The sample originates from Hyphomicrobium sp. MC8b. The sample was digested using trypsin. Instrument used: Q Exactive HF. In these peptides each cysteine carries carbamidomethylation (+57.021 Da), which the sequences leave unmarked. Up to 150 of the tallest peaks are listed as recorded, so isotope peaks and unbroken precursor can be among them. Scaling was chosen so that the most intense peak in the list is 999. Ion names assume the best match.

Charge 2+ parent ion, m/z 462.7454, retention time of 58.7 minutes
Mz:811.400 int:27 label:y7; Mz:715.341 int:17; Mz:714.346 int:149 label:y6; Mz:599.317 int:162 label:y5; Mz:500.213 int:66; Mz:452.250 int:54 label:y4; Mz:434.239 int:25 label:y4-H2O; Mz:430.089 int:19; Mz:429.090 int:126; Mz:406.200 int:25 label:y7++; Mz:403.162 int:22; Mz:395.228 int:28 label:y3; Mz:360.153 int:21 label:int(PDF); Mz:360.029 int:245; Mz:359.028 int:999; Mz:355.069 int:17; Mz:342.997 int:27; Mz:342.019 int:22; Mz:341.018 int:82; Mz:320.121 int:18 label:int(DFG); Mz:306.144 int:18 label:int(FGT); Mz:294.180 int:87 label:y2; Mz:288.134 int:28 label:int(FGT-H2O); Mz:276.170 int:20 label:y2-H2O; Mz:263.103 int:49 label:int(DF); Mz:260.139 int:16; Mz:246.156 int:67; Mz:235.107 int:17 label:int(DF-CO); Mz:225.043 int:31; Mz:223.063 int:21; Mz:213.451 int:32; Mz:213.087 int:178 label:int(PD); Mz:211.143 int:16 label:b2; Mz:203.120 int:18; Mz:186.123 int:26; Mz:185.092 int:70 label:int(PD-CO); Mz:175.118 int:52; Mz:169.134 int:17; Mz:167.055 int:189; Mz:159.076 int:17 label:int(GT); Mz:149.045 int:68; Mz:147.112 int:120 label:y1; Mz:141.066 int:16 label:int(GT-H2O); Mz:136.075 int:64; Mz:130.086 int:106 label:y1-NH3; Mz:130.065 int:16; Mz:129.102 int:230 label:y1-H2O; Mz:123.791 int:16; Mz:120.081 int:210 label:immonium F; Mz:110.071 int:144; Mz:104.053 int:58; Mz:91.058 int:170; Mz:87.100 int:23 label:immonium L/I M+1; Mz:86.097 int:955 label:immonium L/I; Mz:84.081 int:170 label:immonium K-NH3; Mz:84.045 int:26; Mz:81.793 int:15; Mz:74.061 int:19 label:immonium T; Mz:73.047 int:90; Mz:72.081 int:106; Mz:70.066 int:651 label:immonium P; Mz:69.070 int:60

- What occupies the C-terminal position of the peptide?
  Lysine, written K.

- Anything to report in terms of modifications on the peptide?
  None.

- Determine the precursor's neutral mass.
  It is 923.476 Da, since (m/z − 1.00728) × 2 gives that value.

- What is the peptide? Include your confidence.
  IPDFGTFK - 99%

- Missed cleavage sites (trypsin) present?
  Zero missed sites.

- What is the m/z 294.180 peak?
  Ion y2 is the peak at m/z 294.180: the last 2 residues (FK), charge 1+.